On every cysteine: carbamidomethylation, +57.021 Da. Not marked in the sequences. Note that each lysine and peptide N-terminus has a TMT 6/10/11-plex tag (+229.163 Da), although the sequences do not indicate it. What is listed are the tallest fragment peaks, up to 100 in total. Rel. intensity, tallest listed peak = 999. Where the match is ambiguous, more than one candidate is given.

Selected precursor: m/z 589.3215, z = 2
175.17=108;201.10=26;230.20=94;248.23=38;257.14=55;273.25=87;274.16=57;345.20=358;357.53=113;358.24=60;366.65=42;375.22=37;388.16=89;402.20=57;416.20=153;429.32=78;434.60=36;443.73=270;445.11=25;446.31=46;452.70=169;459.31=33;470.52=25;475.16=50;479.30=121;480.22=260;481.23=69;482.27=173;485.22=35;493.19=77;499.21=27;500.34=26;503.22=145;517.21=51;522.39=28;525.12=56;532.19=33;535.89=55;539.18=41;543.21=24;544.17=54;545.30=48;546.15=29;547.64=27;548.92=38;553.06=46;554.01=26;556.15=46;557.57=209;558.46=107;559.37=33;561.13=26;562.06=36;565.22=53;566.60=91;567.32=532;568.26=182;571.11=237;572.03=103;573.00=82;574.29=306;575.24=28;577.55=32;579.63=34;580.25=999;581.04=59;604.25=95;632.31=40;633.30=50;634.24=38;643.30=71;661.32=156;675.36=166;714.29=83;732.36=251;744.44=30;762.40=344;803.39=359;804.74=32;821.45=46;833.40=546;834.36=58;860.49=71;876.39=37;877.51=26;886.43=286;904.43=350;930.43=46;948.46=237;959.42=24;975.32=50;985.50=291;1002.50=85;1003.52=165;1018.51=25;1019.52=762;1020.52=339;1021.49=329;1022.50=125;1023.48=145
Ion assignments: y1 (175.17); y2 (274.16); y3 (375.22); y4 (446.31); y5 (517.21); y6 (604.25); y7 (675.36); y8 (762.40); y9 (833.40); b1 (345.20); b2 (416.20); b3 (503.22); b4 (574.29); b5 (661.32); b6 (732.36); b7 (803.39); b8 (904.43); b9 (1003.52); y2-NH3 (257.14); y3-NH3 (358.24); y4-NH3 (429.32); y5-H2O (499.21); y8-H2O (744.44); b3-H2O (485.22); b5-H2O (643.30); b6-H2O (714.29); b8-H2O (886.43); b9-H2O (985.50); a2 (388.16); a3 (475.16); a5 (633.30); prec-H2O 2+ (580.25); b4 isotope (575.24); y9 isotope (834.36)
Call: DASASAATVR (prob. 0.99)
Modifications: only the fixed ones | Precursor mass error: -1.4 ppm | Bonds covered: 9 of 9 | Protein match: Aflatoxin B1 aldehyde reductase member 2 (Akr7a2, Q8CG45) | Location: 60-69 | Termini: one end was not made by the enzyme | Order not fixed by the main ion series: none

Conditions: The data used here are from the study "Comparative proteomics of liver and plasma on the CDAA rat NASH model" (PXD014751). Sample source (organism): Rattus norvegicus. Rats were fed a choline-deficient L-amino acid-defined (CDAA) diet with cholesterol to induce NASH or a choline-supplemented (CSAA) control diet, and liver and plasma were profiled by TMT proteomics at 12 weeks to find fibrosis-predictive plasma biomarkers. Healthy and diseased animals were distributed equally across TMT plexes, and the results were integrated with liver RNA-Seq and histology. Digestion was done with trypsin. MS2 spectra: CID, acquired on Orbitrap Fusion Lumos. Fragment tolerance: 0.5 m/z.